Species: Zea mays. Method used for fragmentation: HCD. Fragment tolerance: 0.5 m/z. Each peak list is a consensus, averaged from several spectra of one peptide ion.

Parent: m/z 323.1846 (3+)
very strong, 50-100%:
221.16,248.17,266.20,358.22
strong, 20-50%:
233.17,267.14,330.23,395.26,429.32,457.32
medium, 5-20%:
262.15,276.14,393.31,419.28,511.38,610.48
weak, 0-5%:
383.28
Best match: PM[Oxidation]IVVQHK
P(correct): 0.90
Modifications: oxidation on M2
Chemical formula: C43H74N12O11S
Theoretical neutral mass: 966.5321 Da
Matched intensity: 44%
Ion assignments: 266.20 -> y2-18 | 330.23 -> a3 | 358.22 -> b3 | 457.32 -> b4 | 511.38 -> y4 | 610.48 -> y5